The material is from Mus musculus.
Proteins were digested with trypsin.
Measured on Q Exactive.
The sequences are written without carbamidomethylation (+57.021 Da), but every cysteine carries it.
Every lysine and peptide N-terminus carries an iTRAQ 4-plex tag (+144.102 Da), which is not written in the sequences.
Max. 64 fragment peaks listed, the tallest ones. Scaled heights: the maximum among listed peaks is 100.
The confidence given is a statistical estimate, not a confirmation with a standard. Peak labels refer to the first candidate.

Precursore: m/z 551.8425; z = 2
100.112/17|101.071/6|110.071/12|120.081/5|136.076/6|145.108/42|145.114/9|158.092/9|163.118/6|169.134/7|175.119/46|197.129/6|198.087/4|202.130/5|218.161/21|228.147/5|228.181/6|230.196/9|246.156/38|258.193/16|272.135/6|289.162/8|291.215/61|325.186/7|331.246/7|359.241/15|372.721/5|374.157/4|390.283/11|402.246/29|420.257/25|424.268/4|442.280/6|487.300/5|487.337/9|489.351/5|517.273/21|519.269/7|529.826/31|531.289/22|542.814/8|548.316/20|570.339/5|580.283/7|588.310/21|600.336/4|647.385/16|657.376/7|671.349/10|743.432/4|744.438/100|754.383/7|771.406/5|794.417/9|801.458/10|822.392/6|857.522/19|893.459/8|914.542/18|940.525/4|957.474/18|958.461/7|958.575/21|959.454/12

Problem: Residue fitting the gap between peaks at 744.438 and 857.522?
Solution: The spacing comes out at 113.084. That corresponds to leucine or isoleucine (L/I), residue mass 113.084.

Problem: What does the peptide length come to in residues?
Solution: 7 residues.

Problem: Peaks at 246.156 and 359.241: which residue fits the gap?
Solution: A residue mass of 113.084, that of leucine or isoleucine (L/I), matches the observed gap of 113.085.

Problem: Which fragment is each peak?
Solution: 744.438 y5, 291.215 y1, 145.108 cleaved tag, 246.156 b1, 402.246 y2-H2O, 420.257 y2, 531.289 y3-NH3, 218.161 a1, 548.316 y3, 857.522 y6, 647.385 y4, 359.241 b2, 169.134 int(PV-CO), 331.246 a2, 325.186 int(PVQ), 197.129 int(PV), 101.071 Imm-Q, 372.721 y5^2+

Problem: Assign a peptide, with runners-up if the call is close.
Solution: TLPVQEK
Reliability: 0.90

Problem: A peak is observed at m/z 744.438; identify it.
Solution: The ion y5 accounts for m/z 744.438: the last 5 residues (PVQEK), charge 1+.

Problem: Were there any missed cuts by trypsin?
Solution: Zero missed sites.

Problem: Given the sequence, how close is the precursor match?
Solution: The calculated m/z comes out at 551.8391, for an error of +6.1 ppm.

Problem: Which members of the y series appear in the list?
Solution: y1, y2, y3, y4, y5 and y6.